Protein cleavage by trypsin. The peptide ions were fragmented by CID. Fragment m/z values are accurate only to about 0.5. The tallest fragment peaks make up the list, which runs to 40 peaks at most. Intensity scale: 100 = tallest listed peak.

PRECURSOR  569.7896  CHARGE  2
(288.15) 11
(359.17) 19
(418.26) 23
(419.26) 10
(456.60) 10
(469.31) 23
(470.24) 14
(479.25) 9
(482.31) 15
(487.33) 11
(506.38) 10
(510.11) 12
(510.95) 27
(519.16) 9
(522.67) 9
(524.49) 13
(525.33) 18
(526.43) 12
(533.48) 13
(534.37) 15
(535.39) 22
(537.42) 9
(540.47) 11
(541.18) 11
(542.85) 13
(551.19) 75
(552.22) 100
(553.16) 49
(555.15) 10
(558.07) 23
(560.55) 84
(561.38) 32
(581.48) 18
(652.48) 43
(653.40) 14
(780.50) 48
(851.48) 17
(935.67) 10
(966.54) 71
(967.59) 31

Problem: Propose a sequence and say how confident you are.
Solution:
* TADAQAYTIGK (prob. 0.99)

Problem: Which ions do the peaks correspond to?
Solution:
mz,ion
288.15,b3
359.17,b4
418.26,y4
469.31,b5-18
487.33,b5
541.18,b6-17
560.55,precursor-18^2
581.48,y5
652.48,y6
653.40,y6+i
780.50,y7
851.48,y8
966.54,y9
967.59,y9+i

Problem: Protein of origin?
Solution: ATP-dependent zinc metalloprotease FtsH (ftsH, A0A1M5ZZW6, Butyrivibrio fibrisolvens), residues 34 to 44.

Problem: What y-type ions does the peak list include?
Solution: y4, y5, y6, y7, y8 and y9.

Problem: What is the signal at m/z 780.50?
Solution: m/z 780.50 is identified as y7, representing the last 7 residues (QAYTIGK), charge 1+.

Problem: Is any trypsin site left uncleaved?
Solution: Count: 0.